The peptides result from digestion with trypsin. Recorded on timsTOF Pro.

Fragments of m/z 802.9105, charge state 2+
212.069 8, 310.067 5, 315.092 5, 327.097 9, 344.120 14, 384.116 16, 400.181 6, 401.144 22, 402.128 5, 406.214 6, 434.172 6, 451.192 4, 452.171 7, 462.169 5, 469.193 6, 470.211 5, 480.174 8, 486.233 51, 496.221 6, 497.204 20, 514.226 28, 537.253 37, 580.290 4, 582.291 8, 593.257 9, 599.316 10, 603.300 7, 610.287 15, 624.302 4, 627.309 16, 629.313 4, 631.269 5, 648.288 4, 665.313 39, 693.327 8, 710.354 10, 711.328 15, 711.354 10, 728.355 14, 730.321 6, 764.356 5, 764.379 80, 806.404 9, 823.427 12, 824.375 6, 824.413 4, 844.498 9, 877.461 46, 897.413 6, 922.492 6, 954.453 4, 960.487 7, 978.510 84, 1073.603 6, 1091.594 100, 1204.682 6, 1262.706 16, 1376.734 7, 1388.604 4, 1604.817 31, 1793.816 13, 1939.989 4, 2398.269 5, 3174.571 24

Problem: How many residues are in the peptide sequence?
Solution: The peptide is 14 residues long.

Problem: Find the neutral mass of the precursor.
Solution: 1603.806 Da, the result of (m/z minus 1.00728) times 2.

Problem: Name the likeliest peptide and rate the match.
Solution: NNDGILTIVQMMQK, probability 99%

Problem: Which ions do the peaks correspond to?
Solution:
y3+ 406.214
y4+ 537.253
y5+ 665.313
y6+ 764.379
y7+ 877.461
y8+ 978.510
y9+ 1091.594
y10+ 1204.682
y12+ 1376.734
b3+ 344.120
b4+ 401.144
b5+ 514.226
b6+ 627.309
b7+ 728.355
y5-NH3+ 648.288
b2-NH3+ 212.069
b3-NH3+ 327.097
b4-NH3+ 384.116
b5-H2O+ 496.221
b5-NH3+ 497.204
b6-NH3+ 610.287
b7-H2O+ 710.354
b7-NH3+ 711.328
b8-H2O+ 823.427
b8-NH3+ 824.413
b9-H2O+ 922.492
a5+ 486.233
a6+ 599.316
prec+ 1604.817
internal-NDGI 400.181

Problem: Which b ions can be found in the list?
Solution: b3, b4, b5, b6 and b7.